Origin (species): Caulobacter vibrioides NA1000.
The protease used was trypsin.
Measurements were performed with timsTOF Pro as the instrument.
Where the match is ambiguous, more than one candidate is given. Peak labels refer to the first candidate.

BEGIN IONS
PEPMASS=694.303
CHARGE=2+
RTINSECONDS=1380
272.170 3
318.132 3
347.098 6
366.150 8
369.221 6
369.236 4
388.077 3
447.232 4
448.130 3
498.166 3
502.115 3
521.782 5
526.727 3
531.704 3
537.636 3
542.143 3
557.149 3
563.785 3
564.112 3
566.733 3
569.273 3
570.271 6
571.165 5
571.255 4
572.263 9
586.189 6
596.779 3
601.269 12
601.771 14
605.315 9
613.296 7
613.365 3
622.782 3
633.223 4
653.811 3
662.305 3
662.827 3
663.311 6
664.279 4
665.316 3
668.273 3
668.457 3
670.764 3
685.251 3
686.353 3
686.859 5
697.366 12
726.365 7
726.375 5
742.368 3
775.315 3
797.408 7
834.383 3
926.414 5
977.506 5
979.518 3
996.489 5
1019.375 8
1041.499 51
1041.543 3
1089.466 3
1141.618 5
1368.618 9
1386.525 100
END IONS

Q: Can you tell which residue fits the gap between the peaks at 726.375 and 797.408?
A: The gap is 71.033, which matches alanine (A), residue mass 71.037.

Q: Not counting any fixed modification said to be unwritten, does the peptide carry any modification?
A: Yes. Modification list: carbamidomethylation on C3 and oxidation on M5.

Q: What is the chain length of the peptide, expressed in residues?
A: 12 residues.

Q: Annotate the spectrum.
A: 272.170: y2 +PR, 369.221: y3 +P, 613.296: y5 +DE, 726.375: y6 +L, 797.408: y7 +A, 1041.499: y9 +PM(+15.99), 601.269: y10^2 +C(+57.02), 347.098: b3 +GEC(+57.02), 775.315: b7, 1019.375: b9 +DE, 977.506: y9-CH4SO, 569.273: y10-CH4SO^2, 662.305: precursor-CH4SO^2, 601.771: y10^2 M+1

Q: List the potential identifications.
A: GEC(+57.02)PM(+15.99)ALDEPPR
Match probability: 0.99
Other possibilities: nothing close